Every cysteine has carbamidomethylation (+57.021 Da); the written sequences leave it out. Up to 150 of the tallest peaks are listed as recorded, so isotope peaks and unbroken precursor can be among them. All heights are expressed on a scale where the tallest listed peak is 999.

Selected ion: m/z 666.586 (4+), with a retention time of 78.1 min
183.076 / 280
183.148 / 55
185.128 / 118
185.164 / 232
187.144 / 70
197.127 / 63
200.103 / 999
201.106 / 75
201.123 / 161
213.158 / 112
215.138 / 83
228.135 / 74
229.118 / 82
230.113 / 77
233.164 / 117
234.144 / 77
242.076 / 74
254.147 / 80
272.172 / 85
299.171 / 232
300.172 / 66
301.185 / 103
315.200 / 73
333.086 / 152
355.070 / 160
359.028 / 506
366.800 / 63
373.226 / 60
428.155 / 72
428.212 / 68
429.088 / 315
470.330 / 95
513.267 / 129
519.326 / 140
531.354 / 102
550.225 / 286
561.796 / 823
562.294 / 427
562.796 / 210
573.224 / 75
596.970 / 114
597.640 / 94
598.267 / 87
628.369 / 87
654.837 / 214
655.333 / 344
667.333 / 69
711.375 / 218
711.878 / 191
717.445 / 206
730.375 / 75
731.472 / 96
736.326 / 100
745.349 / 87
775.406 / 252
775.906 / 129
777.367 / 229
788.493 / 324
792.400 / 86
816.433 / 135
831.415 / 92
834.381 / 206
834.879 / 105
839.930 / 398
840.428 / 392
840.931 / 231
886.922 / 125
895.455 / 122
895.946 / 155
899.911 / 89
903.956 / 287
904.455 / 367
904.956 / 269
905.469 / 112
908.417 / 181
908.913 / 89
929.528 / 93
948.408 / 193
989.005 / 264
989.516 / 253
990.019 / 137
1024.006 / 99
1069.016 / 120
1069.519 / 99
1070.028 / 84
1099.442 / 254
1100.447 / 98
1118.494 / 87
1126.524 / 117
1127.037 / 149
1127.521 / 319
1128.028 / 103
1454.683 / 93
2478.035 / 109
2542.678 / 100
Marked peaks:
272.172	y2
513.267	y8²⁺
561.796	y9²⁺
654.837	y10²⁺
711.375	y11²⁺
775.406	y12²⁺
839.930	y13²⁺
903.956	y14²⁺
989.005	y16²⁺
1069.016	y17²⁺
1126.524	y18²⁺
200.103	b2
299.171	b3
831.415	y13-NH3²⁺
183.076	b2-NH3
333.086	internal-DCG
428.212	internal-GLQE
201.106	b2 iso1
300.172	b3 iso1
562.294	y9²⁺ iso1
562.796	y9²⁺ iso2
655.333	y10²⁺ iso1
711.878	y11²⁺ iso1
775.906	y12²⁺ iso1
840.428	y13²⁺ iso1
840.931	y13²⁺ iso2
904.455	y14²⁺ iso1
904.956	y14²⁺ iso2
1069.519	y17²⁺ iso1
1070.028	y17²⁺ iso2
Proposed peptide: AQVLDCGLQEQLWPHMESLRPR (prob. 99%)
Chemical formula: C115H183N35O34S2 | Bonds covered: 13 of 21 | Protein: Inositol-3-phosphate synthase 1 (Isyna1, Q9JHU9) | Residues: 154-175 | Organism: Mus musculus | Neutral mass: 2662.315 Da

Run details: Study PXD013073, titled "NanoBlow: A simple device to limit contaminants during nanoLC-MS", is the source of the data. Origin (species): Mus musculus. The study tests a simple gas-curtain device (NanoBlow) that keeps contaminant ions out of the mass spectrometer inlet during nanoLC-MS. A mouse brain tryptic digest was injected repeatedly at two peptide loads to follow contaminant build-up and peptide identifications over many injections. Whole mouse brain lysed in SDC, reduced/alkylated, trypsin digested, HLB-SPE cleanup; Easy-nLC 1000 with 7 cm C18-AQ column, 12 or 120 min gradients, Q Exactive positive mode, top-15 DDA HCD. Experimental condition: material: brain tryptic digest; dose: 100 ng peptide injected. Digestion of the proteins employed trypsin. Acquisition details: instrument Q Exactive, fragmentation HCD.